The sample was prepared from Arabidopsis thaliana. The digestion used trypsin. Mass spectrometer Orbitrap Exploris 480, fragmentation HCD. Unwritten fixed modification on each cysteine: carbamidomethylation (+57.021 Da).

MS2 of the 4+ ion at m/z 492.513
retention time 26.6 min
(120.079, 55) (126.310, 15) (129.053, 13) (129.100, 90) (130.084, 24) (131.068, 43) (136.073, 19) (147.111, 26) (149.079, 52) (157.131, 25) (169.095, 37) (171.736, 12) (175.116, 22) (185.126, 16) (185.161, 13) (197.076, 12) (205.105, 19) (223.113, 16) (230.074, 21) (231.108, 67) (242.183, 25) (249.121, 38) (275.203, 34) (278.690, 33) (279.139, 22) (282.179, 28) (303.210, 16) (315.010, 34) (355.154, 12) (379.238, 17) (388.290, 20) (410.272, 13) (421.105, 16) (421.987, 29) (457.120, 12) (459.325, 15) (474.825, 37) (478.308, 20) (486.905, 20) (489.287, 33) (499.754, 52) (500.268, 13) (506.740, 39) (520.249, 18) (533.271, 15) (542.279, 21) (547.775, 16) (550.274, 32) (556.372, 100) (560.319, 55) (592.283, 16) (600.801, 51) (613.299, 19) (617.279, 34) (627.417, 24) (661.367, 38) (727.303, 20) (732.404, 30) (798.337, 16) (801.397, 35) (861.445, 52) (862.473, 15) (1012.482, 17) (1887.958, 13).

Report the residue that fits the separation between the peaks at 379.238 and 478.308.
The residue matching the gap of 99.070 is valine (V), residue mass 99.068.

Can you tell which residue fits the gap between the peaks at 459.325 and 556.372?
Between the peaks lies a gap of 97.047, matching proline (P), for which the residue mass is 97.053.

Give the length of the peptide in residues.
Peptide length = 19 residues.

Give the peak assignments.
147.111	y(1)
275.203	y(2)
388.290	y(3)
459.325	y(4)
556.372	y(5)
278.690	y(5)++
627.417	y(6)
379.238	b(3)
478.308	b(4)
1012.482	b(10)
506.740	b(10)++
613.299	b(12)++
129.100	y(1)-H2O
130.084	y(1)-NH3
547.775	b(11)-NH3++
230.074	int(GDG)
282.179	int(PAL)
355.154	int(DAPA)
410.272	int(PALK)

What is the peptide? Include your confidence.
#1 KHIVGM(ox)TGDGVNDAPALKK (0.98)
Probable co-eluting peptide: EFTTHEATAWRK, 3+, precursor 492.91. Ions: y(2) 303.210, y(3) 489.287, y(4) 560.319, y(5) 661.367, y(6) 732.404, y(7) 861.445